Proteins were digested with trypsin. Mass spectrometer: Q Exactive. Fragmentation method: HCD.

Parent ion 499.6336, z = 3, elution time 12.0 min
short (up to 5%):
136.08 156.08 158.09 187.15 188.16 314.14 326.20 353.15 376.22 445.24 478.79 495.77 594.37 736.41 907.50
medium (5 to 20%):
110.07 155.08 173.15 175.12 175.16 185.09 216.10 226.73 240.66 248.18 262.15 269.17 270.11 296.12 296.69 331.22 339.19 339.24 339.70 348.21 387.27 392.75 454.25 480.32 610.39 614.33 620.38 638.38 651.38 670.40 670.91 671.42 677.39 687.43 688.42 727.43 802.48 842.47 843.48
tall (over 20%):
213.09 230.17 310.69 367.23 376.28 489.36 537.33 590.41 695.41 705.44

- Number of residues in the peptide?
  Residue count: 10.

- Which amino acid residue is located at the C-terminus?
  Lysine, written K.

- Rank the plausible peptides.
  (tmt)-HLGTGPDTLK(tmt)
Confidence: 90%

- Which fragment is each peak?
  376.28 y1, 367.23 b1, 230.17 tag ion, 489.36 y2, 590.41 y3, 705.44 y4, 695.41 b5, 537.33 b3, 310.69 b4-H2O++, 213.09 PD internal, 110.07 Imm-H, 480.32 b2, 638.38 b4, 677.39 b5-H2O, 270.11 GPD internal, 687.43 y4-H2O, 454.25 b7++, 348.21 b5++, 269.17 b3++, 155.08 GP internal, 620.38 b4-H2O, 610.39 a4, 392.75 y5-H2O++, 802.48 y5, 240.66 b2++, 296.12 PDT-H2O internal, 185.09 PD-CO internal, 216.10 GTG internal, 688.42 y4-H2O iso1, 314.14 PDT internal, 495.77 b8-H2O++, 445.24 b7-H2O++

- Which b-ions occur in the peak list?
  b1, b2, b3, b4, b5 and b7.

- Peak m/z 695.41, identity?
  m/z 695.41 is labelled b5, which refers to the first 5 residues (HLGTG), charge 1+.

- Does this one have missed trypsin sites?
  No.

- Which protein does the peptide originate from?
  NADH dehydrogenase [ubiquinone] iron-sulfur protein 1, mitochondrial (EMB1467, Q9FGI6), residues 484 to 493; it is shared, with other genes numbering 5.